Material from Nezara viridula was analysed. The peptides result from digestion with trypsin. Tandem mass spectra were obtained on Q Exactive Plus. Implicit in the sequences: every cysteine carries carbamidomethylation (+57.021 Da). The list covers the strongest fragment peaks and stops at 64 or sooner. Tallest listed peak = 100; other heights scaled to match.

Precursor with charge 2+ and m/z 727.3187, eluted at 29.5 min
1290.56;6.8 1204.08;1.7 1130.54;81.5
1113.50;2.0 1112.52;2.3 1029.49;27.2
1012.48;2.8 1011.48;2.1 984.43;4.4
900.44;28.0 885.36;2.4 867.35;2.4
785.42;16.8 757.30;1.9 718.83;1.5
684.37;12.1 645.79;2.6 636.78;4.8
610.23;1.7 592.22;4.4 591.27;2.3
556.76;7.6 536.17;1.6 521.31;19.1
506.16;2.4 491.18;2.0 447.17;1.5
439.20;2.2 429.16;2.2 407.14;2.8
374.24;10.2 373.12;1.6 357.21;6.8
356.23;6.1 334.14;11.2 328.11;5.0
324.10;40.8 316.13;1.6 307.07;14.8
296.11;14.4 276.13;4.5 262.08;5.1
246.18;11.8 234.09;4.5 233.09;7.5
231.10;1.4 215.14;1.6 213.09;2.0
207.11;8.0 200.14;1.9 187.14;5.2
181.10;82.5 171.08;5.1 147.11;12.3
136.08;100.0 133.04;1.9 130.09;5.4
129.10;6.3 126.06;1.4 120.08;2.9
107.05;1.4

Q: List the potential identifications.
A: YCTEDTYFQVK, 99%

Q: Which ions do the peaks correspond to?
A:
136.08	Y immonium
1130.54	y9
324.10	b2
900.44	y7
1029.49	y8
521.31	y4
785.42	y6
296.11	a2
147.11	y1
684.37	y5
246.18	y2
374.24	y3
556.76	y9-18^2
357.21	y3-17
1290.56	y10
129.10	y1-18
356.23	y3-18
130.09	y1-17
262.08	int(CT)
636.78	y10-18^2
234.09	int(CT-28)
276.13	int(FQ)
120.08	F immonium
407.14	b3-18
645.79	y10^2
506.16	int(CTED)
1112.52	y9-18
439.20	int(YFQ)
1011.48	y8-18
1113.50	y9-17
213.09	int(TE-18)
133.04	C(cam) immonium
536.17	b4-18
447.17	int(TEDT)
231.10	int(TE)